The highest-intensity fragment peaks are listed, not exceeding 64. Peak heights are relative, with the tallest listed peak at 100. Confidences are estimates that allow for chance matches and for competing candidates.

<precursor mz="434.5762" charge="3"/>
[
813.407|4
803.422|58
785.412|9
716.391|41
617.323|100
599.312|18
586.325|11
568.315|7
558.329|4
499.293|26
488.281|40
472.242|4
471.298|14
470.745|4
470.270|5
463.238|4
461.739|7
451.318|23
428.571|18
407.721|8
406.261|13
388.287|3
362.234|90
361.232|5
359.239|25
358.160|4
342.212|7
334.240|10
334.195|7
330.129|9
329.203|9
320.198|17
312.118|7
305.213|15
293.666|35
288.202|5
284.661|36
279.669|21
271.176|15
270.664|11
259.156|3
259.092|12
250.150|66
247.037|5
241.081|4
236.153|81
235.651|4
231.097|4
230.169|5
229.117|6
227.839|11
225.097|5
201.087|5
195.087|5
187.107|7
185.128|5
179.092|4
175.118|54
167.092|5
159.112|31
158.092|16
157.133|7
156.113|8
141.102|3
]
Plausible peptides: {"(+304.21)-GHSVEEALR": "99%"}
Chemical formula: C49[13C]7H93N15[15N]2O18
Share of listed intensity explained: 78%
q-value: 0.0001
Protein match: Epiplakin (EPPK1, P58107)
Observed mass: 1300.707 Da
Residues whose order the peaks leave open: none
Fragment assignments:
m/z 157.13: int. AL-CO
m/z 158.09: y1-NH3
m/z 159.11: int. SV-CO
m/z 175.12: y1
m/z 185.13: int. AL
m/z 187.11: int. SV
m/z 201.09: int. EA
m/z 225.10: int. HS
m/z 229.12: int. VE
m/z 231.10: int. EE-CO
m/z 241.08: int. EE-H2O
m/z 250.15: b2^2+
m/z 259.09: int. EE
m/z 271.18: y2-NH3
m/z 284.66: b3-H2O^2+
m/z 288.20: y2
m/z 293.67: b3^2+
m/z 305.21: cleaved tag
m/z 312.12: int. EEA-H2O
m/z 330.13: int. EEA
m/z 334.20: b4-H2O^2+
m/z 334.24: a1
m/z 342.21: y3-NH3
m/z 358.16: int. VEE
m/z 359.24: y3
m/z 362.23: b1
m/z 407.72: b5^2+
m/z 428.57: precursor-H2O^3+
m/z 461.74: y8-H2O^2+
m/z 463.24: b6-H2O^2+
m/z 470.27: y4-H2O
m/z 470.75: y8^2+
m/z 471.30: a2
m/z 472.24: b6^2+
m/z 488.28: y4
m/z 499.29: b2
m/z 558.33: a3
m/z 568.32: b3-H2O
m/z 586.33: b3
m/z 599.31: y5-H2O
m/z 617.32: y5
m/z 716.39: y6
m/z 785.41: y7-H2O
m/z 803.42: y7

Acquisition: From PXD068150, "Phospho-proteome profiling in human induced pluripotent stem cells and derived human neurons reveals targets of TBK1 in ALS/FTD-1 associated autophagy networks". Origin (species): Homo sapiens. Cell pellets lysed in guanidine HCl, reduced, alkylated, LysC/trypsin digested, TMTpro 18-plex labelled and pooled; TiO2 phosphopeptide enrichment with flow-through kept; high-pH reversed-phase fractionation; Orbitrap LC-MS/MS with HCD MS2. Conditions of this sample: method: TMTpro 18-plex, Orbitrap HCD MS2. Proteolysis: trypsin. The experiment used HCD for fragmentation.